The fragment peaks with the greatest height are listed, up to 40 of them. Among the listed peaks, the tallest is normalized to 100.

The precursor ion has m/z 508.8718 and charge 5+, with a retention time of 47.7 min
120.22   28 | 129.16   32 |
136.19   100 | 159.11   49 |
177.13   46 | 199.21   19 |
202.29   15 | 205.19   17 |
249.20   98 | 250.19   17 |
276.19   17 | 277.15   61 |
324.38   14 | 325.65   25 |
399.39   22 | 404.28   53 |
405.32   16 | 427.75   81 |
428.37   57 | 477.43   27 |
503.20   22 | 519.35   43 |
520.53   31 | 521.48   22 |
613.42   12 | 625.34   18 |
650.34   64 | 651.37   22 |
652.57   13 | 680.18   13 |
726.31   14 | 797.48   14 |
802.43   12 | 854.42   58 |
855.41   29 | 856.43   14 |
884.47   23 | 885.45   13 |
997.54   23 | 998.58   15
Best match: YLIGWKKPEGTINSVGFMDTRK
Conf.: 90%
Elemental formula: C116H182N30O32S | Calculated monoisotopic mass: 2539.3257 Da | Precursor mass error: -1.2 ppm | Explained intensity: 65% | Bond coverage: 7 of 21 | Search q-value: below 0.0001 | From protein: Signal-induced proliferation-associated 1-like protein 1 (Sipa1l1, Q8C0T5) | Location: 1462-1483 | Observed mass: 2539.323 Da
Matched peaks:
| m/z | ion |
|---|---|
| 404.28 | y_3 |
| 519.35 | y_4 |
| 650.34 | y_5 |
| 325.65 | y_5²⁺ |
| 797.48 | y_6 |
| 399.39 | y_6²⁺ |
| 854.42 | y_7 |
| 427.75 | y_7²⁺ |
| 477.43 | y_8²⁺ |
| 277.15 | b_2 |
| 129.16 | y_1-H2O |
| 249.20 | a_2 |
| 120.22 | immonium F |
| 136.19 | immonium Y |
| 159.11 | immonium W |
| 405.32 | y_3 isotope |
| 651.37 | y_5 isotope |
| 855.41 | y_7 isotope |

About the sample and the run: Sampled organism(s): Mus musculus. Sample details: strain: TX1072 female embryonic stem cell line or derived clone; material: embryonic stem cell nuclear extract; extract: anti-FLAG immunoprecipitation, on-bead digest. The peptides come from proteins digested with trypsin. The peptide ions were fragmented by HCD; the mass spectrometer was Orbitrap Fusion. Fragment tolerance: 0.5 m/z.